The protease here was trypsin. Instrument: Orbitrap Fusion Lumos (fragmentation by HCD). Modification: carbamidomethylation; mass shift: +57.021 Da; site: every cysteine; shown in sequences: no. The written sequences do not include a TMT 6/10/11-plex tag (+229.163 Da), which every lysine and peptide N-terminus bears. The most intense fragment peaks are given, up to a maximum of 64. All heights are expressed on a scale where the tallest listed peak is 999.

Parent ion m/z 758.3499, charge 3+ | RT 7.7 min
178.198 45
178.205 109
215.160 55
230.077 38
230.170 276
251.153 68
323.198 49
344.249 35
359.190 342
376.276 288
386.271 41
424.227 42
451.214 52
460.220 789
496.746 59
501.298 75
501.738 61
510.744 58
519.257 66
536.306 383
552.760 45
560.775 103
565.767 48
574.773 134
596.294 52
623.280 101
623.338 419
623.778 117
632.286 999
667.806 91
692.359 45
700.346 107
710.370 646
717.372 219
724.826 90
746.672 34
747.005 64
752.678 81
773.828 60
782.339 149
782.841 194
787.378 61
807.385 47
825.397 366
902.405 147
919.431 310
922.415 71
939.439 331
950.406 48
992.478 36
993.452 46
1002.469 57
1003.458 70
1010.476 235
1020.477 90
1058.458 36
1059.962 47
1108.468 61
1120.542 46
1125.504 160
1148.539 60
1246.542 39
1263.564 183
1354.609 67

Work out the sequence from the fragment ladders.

Neutral mass 2272.028 Da (precursor m/z 758.3499, 3+).

For the y series, read from the C-terminus and start from water plus a proton (19.018):
y1 376.276: +357.258 = K(+229.16)
y2 536.306: +160.030 = C(+57.02)
y3 623.338: +87.032 = S
y4 710.370: +87.032 = S
y5 825.397: +115.027 = D
y6 939.439: +114.042 = N
y7 1010.476: +71.037 = A
y8 1125.504: +115.028 = D
y10 1354.609: +229.105 = perhaps Q + T (order unknown)
Subtracting the last y ion from MH+: 918.43 = unidentified residues

With a proton (1.007) as the starting point, the b ladder from the N-terminus reads:
b1 386.271: +385.264 = R with the terminal +229.16
b2 501.298: +115.027 = D
b4 717.372: +216.074 = perhaps D + T, or E + S (order unknown)
b6 919.431: +202.059 = perhaps A + M, or D + S (order unknown)
b7 1020.477: +101.046 = T
b8 1148.539: +128.062 = Q
b9 1263.564: +115.025 = D

Together the steps give RD<216.074><202.059>TQDANDSSCK, with each open stretch written as its mass.

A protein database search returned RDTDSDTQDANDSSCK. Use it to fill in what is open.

TD weighs 216.075, for the gap of 216.074.
SD weighs 202.059, for the gap of 202.059.
The whole peptide comes to 2272.028 Da, against 2272.028 measured.

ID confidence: very strong
Assignments: ND internal 230.077 | tag ion 230.170 | b2++ 251.153 | b4++ 359.190 | y1 376.276 | b1 386.271 | b6-H2O++ 451.214 | b6++ 460.220 | b2 501.298 | b7-H2O++ 501.738 | b7++ 510.744 | y2 536.306 | b8-H2O++ 565.767 | b8++ 574.773 | b9-H2O++ 623.280 | y3 623.338 | b9-NH3++ 623.778 | b9++ 632.286 | b10++ 667.806 | y4-H2O 692.359 | b4-NH3 700.346 | y4 710.370 | b4 717.372 | b11++ 724.826 | parent-NH3+++ 752.678 | b12-NH3++ 773.828 | b12++ 782.339 | b12++ 13C 782.841 | b5-NH3 787.378 | y5-H2O 807.385 | y5 825.397 | b6-NH3 902.405 | b6 919.431 | y6-NH3 922.415 | y6 939.439 | a7 992.478 | y7-NH3 993.452 | b7-H2O 1002.469 | b7-NH3 1003.458 | y7 1010.476 | b7 1020.477 | y8-NH3 1108.468 | a8 1120.542 | y8 1125.504 | b8 1148.539 | b9-NH3 1246.542 | b9 1263.564 | y10 1354.609